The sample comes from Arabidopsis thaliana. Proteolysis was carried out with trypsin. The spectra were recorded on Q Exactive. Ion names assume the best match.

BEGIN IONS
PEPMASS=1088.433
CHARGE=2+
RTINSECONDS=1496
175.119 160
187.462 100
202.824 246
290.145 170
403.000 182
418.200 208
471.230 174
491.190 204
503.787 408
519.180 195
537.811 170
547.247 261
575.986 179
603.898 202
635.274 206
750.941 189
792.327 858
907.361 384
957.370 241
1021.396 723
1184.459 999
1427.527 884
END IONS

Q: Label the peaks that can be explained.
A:
* 175.119 = y1
* 290.145 = y2
* 418.200 = y3
* 547.247 = y4
* 792.327 = y7
* 907.361 = y8
* 1021.396 = y9
* 1184.459 = y10
* 1427.527 = y12
* 635.274 = b7
* 519.180 = b6-NH3

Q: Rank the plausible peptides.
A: GSGYGNVNNEYNDGGMEQDR
Assignment confidence: 0.99

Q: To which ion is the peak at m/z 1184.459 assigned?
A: The ion y10 accounts for m/z 1184.459: the last 10 residues (YNDGGMEQDR), charge 1+.

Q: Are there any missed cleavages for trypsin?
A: Count: 0.